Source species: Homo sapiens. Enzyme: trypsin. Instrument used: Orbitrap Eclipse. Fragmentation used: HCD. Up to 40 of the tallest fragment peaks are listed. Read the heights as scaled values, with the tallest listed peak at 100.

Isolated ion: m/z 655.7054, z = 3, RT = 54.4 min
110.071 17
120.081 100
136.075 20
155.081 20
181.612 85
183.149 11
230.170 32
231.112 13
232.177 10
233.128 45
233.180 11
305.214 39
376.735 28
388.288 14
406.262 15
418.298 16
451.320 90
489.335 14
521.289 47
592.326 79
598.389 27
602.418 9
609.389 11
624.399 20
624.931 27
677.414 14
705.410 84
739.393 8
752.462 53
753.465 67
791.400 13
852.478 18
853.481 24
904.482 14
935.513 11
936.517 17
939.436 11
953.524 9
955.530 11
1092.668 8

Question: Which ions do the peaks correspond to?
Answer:
Imm-F: 120.08
Imm-Y: 136.08
internal PG: 155.08
cleaved tag: 305.21
y4++: 376.74
b1: 406.26
y1: 451.32
b2: 521.29
b3: 592.33
y2: 598.39
a4: 677.41
b4: 705.41
y4: 752.46
b5: 852.48
b6-H2O: 935.51
b6: 953.52

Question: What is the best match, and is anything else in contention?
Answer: (tmtpro)-TDAIFTPYPGFK(tmtpro)
Confidence: almost certain, 99%
Next best: -

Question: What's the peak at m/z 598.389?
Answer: m/z 598.389 is due to y2, that is, the last 2 residues (FK), charge 1+.

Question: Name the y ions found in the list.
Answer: y1, y2 and y4.

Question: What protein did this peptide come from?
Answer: MAP3K12-binding inhibitory protein 1 (MBIP, Q9NS73), residues 197 to 208.